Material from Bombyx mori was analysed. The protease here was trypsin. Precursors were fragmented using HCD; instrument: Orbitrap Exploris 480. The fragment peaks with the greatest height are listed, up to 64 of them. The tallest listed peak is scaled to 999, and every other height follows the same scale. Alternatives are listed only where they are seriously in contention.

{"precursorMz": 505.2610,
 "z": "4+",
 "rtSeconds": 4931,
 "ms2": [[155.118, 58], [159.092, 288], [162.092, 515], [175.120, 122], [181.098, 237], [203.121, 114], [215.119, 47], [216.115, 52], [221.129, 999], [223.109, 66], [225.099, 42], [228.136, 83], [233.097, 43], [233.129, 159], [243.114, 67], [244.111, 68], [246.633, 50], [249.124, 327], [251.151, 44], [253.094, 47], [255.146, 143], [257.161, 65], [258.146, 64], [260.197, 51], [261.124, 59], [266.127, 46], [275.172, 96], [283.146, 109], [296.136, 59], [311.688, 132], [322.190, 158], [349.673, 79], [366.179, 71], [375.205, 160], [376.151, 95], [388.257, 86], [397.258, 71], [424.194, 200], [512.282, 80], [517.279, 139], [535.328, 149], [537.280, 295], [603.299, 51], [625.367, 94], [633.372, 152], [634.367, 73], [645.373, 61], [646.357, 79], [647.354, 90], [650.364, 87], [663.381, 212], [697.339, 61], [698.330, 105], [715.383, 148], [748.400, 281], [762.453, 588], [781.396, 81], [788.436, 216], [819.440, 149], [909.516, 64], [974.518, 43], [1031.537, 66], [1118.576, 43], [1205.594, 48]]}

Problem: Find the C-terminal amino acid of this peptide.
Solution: Lysine, written K.

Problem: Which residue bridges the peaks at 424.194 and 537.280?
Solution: The gap amounts to 113.086; the matching residue is leucine or isoleucine (L/I) at residue mass 113.084.

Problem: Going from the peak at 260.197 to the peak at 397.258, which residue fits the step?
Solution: They sit 137.061 apart, and that matches histidine (H) (residue mass 137.059).

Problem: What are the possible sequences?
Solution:
1) ASHQLIYSSGWYLDHLK: almost certain

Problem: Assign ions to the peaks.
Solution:
159.092	imm W
260.197	y(2)
296.136	b(3)
366.179	int(LDH)
397.258	y(3)
424.194	b(4)
512.282	y(4)
537.280	b(5)
603.299	y(10)^2
625.367	y(5)
650.364	b(6)
697.339	b(12)^2
788.436	y(6)
974.518	y(7)
1031.537	y(8)
1118.576	y(9)
1205.594	y(10)
Likely co-fragmented peptide: TFVQFLQK (2+), giving b(2) 249.124, y(2) 275.172, y(3) 388.257, y(4) 535.328, y(5) 663.381, y(6) 762.453